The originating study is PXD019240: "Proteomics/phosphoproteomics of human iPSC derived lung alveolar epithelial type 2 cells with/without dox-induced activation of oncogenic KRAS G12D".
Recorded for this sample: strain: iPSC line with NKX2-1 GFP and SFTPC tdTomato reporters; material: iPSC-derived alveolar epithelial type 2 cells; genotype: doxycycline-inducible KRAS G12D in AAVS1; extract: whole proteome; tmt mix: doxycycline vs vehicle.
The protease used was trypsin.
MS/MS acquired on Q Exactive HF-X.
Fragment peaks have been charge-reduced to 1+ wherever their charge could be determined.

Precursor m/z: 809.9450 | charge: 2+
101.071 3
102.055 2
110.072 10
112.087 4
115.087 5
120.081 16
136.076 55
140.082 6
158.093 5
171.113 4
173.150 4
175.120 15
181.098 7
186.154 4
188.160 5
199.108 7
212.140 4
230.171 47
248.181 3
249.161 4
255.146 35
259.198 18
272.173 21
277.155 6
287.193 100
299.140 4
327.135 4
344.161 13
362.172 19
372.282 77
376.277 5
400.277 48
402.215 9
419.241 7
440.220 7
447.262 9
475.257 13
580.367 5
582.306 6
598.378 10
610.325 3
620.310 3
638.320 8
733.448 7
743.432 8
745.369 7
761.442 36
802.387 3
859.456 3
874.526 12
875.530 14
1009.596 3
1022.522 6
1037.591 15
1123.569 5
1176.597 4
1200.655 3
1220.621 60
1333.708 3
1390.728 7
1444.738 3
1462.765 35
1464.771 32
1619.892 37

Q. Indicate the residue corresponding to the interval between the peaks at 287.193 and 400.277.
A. Between the peaks lies a gap of 113.084, matching leucine or isoleucine (L/I), for which the residue mass is 113.084.

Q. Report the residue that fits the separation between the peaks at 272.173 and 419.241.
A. The gap equals 147.068 and corresponds to phenylalanine (F), which has a residue mass of 147.068.

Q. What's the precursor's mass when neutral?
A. 1617.875 Da, where the mass equals 2 times (m/z − 1.00728).

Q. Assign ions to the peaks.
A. 112.09: immonium R-NH3, 120.08: immonium F, 136.08: immonium Y, 158.09: y1-NH3+, 171.11: int PT-CO, 175.12: y1+, 181.10: int PT-H2O, 199.11: int PT, 230.17: tag ion, 249.16: int YI-CO, 255.15: y2-NH3+, 259.20: a1+, 272.17: y2+, 277.16: int YI, 287.19: b1+, 299.14: int YY-CO, 327.14: int YY, 344.16: int PTY-H2O, 362.17: int PTY, 372.28: a2+, 400.28: b2+, 402.22: y3-NH3+, 419.24: y3+, 440.22: int YIY, 475.26: int IPTY, 580.37: b4-H2O+, 582.31: y4+, 598.38: b4+, 638.32: int PTYIY, 733.45: a5+, 743.43: b5-H2O+, 745.37: y5+, 761.44: b5+, 874.53: b6+, 1009.60: a7+, 1037.59: b7+, 1200.66: b8+

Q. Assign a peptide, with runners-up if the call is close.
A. [TMT6plex]-GIPTYIYYFPR [99%]

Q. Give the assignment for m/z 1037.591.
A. m/z 1037.591 is identified as b7+, representing the first 7 residues (GIPTYIY), charge 1+.